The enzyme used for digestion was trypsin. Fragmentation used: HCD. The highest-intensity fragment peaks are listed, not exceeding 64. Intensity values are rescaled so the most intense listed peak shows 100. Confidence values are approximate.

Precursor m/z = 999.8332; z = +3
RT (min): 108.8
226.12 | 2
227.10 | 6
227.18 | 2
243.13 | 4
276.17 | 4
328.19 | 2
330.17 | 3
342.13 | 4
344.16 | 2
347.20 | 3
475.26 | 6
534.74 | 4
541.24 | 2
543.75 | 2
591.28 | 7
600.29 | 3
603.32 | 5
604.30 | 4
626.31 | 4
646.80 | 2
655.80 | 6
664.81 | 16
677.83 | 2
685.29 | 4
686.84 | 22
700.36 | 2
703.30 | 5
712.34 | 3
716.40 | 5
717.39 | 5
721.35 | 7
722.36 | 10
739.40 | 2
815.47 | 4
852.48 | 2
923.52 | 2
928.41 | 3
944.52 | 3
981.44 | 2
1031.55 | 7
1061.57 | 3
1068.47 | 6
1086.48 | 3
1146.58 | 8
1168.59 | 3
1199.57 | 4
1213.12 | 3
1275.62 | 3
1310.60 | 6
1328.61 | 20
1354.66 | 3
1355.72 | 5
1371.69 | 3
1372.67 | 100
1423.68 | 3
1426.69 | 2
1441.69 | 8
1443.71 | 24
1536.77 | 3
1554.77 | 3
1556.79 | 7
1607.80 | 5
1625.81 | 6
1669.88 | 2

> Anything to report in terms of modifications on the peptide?
Yes. On the peptide: deamidation on Q24.

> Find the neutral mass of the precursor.
2996.478 Da, found by subtracting 1.00728 from the m/z and multiplying the difference by 3.

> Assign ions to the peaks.
226.12,internal PQ
227.10,internal PE
227.18,internal IL
243.13,internal LE
276.17,y2
330.17,internal SLE
342.13,internal PED
344.16,b5
347.20,y3
475.26,y4
541.24,b8-H2O
603.32,y5
626.31,internal PQASLE
677.83,y12-H2O++
685.29,b10-H2O
686.84,y12++
703.30,b10
716.40,y6
722.36,y13++
815.47,y7
928.41,b12
944.52,y8
981.44,b13-H2O
1031.55,y9
1068.47,b14-H2O
1086.48,b14
1146.58,y10
1199.57,b15
1275.62,y11
1310.60,b16-H2O
1328.61,b16
1354.66,y12-H2O
1372.67,y12
1423.68,b17-H2O
1426.69,y13-NH3
1441.69,b17
1443.71,y13
1536.77,b18-H2O
1554.77,b18
1556.79,y14
1607.80,b19-H2O
1625.81,b19
1669.88,y15

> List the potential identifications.
GGAGTGGTGSPQASLEILAPEDSQ(+0.98)VLQQATR - probable, 95%

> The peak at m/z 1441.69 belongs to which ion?
m/z 1441.69 is labelled b17, which refers to the first 17 residues (GGAGTGGTGSPQASLEI), charge 1+.

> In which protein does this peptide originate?
Angiomotin-like protein 2 (AMOTL2, Q9Y2J4), residues 41 to 71.